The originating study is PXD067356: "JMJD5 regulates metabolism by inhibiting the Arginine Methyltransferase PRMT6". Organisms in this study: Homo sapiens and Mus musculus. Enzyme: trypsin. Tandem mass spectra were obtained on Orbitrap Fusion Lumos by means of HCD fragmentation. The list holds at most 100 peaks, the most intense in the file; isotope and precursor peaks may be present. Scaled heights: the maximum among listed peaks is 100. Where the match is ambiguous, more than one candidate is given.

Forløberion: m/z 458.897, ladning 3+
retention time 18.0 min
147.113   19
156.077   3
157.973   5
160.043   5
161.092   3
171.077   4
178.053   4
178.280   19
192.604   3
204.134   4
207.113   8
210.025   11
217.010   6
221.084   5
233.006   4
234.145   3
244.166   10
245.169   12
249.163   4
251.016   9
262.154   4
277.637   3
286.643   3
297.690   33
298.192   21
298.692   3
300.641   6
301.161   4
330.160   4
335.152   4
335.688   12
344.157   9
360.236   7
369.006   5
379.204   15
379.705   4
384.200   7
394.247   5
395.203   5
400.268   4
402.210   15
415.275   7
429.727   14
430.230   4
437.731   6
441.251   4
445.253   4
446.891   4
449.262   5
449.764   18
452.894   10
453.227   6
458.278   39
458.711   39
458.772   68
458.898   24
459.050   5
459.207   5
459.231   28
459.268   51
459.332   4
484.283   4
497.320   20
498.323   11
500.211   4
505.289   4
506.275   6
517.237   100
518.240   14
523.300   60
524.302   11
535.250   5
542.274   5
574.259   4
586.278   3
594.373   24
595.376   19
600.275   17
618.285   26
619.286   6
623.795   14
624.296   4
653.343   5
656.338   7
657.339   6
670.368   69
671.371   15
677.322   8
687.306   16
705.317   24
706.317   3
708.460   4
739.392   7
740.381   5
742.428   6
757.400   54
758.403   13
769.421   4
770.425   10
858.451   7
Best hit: RSGTDTSFYRGK, 99%
Calculated mass: 1373.6688 Da | Explained intensity: 52% | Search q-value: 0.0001 | Residues whose order the peaks leave open: R1-G3
Peak assignments: 147.113 (y1), 192.604 (b4-H2O(2+)), 204.134 (y2), 262.154 (y4(2+)), 300.641 (b6-H2O(2+)), 301.161 (b3), 335.688 (y5(2+)), 344.157 (b7-H2O(2+)), 360.236 (y3), 379.204 (y6(2+)), 379.705 (y6(2+) 13C), 384.200 (b4-H2O), 402.210 (b4), 429.727 (y7(2+)), 430.230 (y7(2+) 13C), 452.894 (prec-H2O(3+)), 453.227 (prec-H2O(3+) 13C), 458.898 (prec(3+)), 459.231 (prec(3+) 13C), 500.211 (b5-NH3), 505.289 (y4-H2O), 506.275 (y4-NH3), 517.237 (b5), 518.240 (b5 13C), 523.300 (y4), 524.302 (y4 13C), 586.278 (b10(2+)), 600.275 (b6-H2O), 618.285 (b6), 619.286 (b6 13C), 653.343 (y5-NH3), 670.368 (y5), 671.371 (y5 13C), 677.322 (a7), 687.306 (b7-H2O), 705.317 (b7), 706.317 (b7 13C), 739.392 (y6-H2O), 757.400 (y6), 758.403 (y6 13C), 858.451 (y7)